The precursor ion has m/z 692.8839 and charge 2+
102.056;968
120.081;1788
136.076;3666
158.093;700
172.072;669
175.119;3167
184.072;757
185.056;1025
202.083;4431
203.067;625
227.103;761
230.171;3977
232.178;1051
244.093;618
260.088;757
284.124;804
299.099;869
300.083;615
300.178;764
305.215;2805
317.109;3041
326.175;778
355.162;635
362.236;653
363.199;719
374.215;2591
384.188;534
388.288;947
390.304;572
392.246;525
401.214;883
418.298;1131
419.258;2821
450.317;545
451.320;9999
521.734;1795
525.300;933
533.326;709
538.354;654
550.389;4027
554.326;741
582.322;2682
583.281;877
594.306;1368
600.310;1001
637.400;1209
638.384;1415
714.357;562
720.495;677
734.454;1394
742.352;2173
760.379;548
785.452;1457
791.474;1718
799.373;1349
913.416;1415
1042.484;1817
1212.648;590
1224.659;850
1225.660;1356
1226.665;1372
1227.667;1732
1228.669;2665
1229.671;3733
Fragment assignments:
y1 175.119
y4 374.215
y6 600.310
b1 362.236
b2 525.300
b3 638.384
b4 785.452
y1-17 158.093
y6-17 583.281
immonium E 102.056
immonium F 120.081
immonium Y 136.076
cleaved tag 305.215
Possible identities:
#1 (+304.21)-GYLFPEGAAR: 0.99
Mods: a TMTpro tag on the N-terminus | Cleavages seen: 6 of 9 | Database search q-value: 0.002 | Neutral mass: 1383.753 Da | Order not shown by the fragments: P5-E6, G7-A9

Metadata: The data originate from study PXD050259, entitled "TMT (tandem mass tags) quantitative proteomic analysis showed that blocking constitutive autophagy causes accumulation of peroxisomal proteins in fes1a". Species sampled: Arabidopsis thaliana. Nine-day-old seedlings were lysed in SDT buffer, digested with trypsin by FASP, and 100 µg peptides per sample were TMT-labelled. The pooled peptides were fractionated and analysed by LC-MS/MS on a Q Exactive HF. Sample conditions: material: seedlings; medium: MS solid medium. The proteins underwent trypsin digestion. Acquisition: HCD on Q Exactive HF.